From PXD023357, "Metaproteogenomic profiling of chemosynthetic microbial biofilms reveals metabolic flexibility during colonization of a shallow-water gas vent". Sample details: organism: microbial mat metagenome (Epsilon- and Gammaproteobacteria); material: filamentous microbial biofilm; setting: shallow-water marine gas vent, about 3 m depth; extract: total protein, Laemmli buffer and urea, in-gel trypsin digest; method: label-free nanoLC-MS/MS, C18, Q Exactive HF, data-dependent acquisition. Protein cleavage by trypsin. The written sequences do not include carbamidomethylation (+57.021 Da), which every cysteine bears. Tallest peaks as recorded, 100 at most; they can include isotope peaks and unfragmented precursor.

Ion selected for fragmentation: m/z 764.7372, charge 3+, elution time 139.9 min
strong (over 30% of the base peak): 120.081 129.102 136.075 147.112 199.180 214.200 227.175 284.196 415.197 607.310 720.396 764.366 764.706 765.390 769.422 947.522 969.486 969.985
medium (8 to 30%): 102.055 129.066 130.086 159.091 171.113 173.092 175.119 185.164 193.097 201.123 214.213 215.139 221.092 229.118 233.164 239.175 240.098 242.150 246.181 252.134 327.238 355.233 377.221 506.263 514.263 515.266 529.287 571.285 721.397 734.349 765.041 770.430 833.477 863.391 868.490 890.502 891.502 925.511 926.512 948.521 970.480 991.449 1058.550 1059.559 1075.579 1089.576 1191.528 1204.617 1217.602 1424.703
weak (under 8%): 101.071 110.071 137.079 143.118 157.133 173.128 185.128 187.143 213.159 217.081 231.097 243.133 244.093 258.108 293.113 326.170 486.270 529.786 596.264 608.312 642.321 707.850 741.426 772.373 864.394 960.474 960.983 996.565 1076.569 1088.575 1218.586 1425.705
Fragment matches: 147.112 y1; 246.181 y2; 377.221 y3; 506.263 y4; 607.310 y5; 720.396 y6; 833.477 y7; 890.502 y8; 947.522 y9; 1075.579 y10; 1204.617 y11; 1424.703 y13; 969.486 y18^2+; 227.175 b2; 284.196 b3; 355.233 b4; 769.422 b8; 868.490 b9; 925.511 b10; 1088.575 b11; 129.102 y1-H2O; 130.086 y1-NH3; 1058.550 y10-NH3; 529.287 y10-H2O^2+; 960.474 y18-H2O^2+; 199.180 a2; 327.238 a4; 741.426 a8; 129.066 int. GA; 143.118 int. IG-CO; 171.113 int. IG; 187.143 int. LT-CO; 193.097 int. GY-CO; 215.139 int. LT; 221.092 int. GY; 231.097 int. TE; 240.098 int. EQ-H2O; 242.150 int. IGA; 252.134 int. PPG; 258.108 int. EQ; 293.113 int. YE; 415.197 int. PPGY; 514.263 int. PPGYV; 571.285 int. PPGYVG; 101.071 Q immonium; 102.055 E immonium; 136.075 Y immonium; 137.079 Y immonium isotope; 515.266 int. PPGYV isotope; 529.786 y10-H2O^2+ isotope; 608.312 y5 isotope; 721.397 y6 isotope; 770.430 b8 isotope; 891.502 y8 isotope; 926.512 b10 isotope; 948.521 y9 isotope; 960.983 y18-H2O^2+ isotope; 969.985 y18^2+ isotope; 970.480 y18^2+ 2nd isotope; 1059.559 y10-NH3 isotope; 1089.576 b11 isotope; 1425.705 y13 isotope
Possible identities: {"LIGAPPGYVGYEQGGLLTEMVK": "99%"}
PTMs: none
Elemental formula: C105H166N24O31S
Calculated monoisotopic mass: 2291.1872 Da
Explained intensity: 71%
Cleavages seen: 17 of 21
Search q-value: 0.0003
Precursor neutral mass: 2291.190 Da